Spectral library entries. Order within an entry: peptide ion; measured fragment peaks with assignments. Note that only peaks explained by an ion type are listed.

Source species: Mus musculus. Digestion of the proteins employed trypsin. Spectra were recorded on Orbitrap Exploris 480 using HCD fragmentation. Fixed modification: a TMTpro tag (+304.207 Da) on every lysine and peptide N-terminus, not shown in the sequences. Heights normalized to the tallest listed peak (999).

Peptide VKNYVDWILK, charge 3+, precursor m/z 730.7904
136.08:122 Y immonium;159.09:106 W immonium;302.11:56 DW internal;305.21:310 tag ion;376.29:97 a1;404.28:251 b1;
415.20:20 DWI internal;418.80:62 b2++;451.32:685 y1;475.82:128 b3++;557.35:264 b4++;564.41:699 y2;
606.89:145 b5++;655.89:48 b6-NH3++;664.40:999 b6++;677.49:254 y3;757.44:299 b7++;813.98:77 b8++;
863.57:317 y4;870.52:34 b9++;894.04:43 y9++;950.63:36 b3;978.60:144 y5;1077.67:67 y6;
1085.70:31 a4;1113.70:54 b4;1212.76:46 b5;1327.79:84 b6;1513.87:20 b7
Confidence in the match: 99%